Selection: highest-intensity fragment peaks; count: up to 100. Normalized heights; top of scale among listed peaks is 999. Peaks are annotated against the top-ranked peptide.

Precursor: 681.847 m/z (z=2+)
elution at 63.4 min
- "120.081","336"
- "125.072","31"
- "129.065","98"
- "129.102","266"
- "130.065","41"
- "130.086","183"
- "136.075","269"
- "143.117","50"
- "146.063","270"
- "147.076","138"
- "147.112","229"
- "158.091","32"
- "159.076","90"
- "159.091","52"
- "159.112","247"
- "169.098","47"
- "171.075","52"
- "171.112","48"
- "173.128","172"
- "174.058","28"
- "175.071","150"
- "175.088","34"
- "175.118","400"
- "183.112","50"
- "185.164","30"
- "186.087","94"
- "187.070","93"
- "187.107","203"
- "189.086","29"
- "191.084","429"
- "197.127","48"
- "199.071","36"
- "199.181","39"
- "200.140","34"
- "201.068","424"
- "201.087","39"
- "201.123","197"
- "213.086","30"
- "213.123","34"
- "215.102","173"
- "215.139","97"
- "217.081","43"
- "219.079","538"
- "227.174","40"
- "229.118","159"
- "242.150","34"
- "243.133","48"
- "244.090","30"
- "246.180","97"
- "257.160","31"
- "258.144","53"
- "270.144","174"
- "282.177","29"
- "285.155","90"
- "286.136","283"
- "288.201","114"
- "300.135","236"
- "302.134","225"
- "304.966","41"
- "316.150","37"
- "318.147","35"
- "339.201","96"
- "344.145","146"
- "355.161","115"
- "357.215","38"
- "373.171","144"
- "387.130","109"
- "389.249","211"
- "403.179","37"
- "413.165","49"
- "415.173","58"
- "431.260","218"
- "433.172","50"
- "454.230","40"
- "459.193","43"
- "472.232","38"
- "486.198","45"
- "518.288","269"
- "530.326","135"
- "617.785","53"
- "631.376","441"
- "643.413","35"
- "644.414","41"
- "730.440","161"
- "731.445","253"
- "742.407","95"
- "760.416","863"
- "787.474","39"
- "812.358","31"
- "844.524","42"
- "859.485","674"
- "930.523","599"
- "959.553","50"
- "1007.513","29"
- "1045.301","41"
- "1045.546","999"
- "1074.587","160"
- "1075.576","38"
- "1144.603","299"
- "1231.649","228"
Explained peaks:
175.118: y1
288.201: y2
389.249: y3
518.288: y4
631.376: y5
760.416: y6
859.485: y7
930.523: y8
1045.546: y9
1231.649: y11
219.079: b2
318.147: b3
433.172: b4
158.091: y1-NH3
742.407: y6-H2O
201.068: b2-H2O
300.135: b3-H2O
486.198: b5-H2O
191.084: a2
143.117: int AV-CO
159.076: int DA-CO
159.112: int SV-CO
169.098: int SV-H2O
171.112: int AV
187.070: int DA
187.107: int SV
197.127: int TL-H2O
201.123: int VE-CO
215.102: int VD
215.139: int TL
229.118: int VE
243.133: int EI
286.136: int VDA
302.134: int SVD
373.171: int SVDA
Possible identities:
#1 MSVDAVEIETLR, probability 99%
Protein: General transcription factor II-I (Gtf2i, Q9ESZ8) | Order taken from the database: none

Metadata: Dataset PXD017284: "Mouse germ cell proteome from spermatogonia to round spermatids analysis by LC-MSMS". The sample was prepared from Mus musculus. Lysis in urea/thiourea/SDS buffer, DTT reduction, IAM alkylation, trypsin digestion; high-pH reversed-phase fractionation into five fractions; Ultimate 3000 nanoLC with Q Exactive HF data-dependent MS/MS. Experimental condition: material: male germ cells; fraction: fraction 1. Enzymatic digestion was performed using trypsin. Instrument: Q Exactive HF (fragmentation by HCD).